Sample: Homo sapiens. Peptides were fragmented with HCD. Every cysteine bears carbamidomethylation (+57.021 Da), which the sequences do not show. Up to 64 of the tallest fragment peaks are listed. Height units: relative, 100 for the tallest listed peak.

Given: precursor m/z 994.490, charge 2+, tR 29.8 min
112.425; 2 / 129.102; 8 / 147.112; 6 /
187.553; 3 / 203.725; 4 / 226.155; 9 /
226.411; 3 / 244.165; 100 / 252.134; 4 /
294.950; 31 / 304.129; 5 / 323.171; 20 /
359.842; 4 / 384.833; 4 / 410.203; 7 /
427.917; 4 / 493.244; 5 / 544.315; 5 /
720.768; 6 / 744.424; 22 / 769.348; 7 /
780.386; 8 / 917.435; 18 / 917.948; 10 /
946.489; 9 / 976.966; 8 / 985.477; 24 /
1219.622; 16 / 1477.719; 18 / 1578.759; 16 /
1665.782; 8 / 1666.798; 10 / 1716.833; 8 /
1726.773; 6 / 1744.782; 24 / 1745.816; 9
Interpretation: PGPASTGSNTTASDSLGGSVPK
Posterior probability: 0.90
Modified residues: none | Elemental formula: C81H134N24O34 | Intensity explained: 76% | Source protein: Ras-responsive element-binding protein 1 (RREB1, Q92766) | Protein's organism: Homo sapiens | Neutral mass: 1986.965 Da
Annotated peaks:
ion	m/z
y1	147.11
y2	244.17
y6	544.32
y8	744.42
y10	946.49
y13	1219.62
y16	1477.72
y17	1578.76
y18	1665.78
y20^2	917.44
b3	252.13
b4	323.17
b5	410.20
b9	769.35
b20	1744.78
y1-18	129.10
y2-18	226.16
b6-18	493.24
b20-18	1726.77
prec-18^2	985.48
y18 iso1	1666.80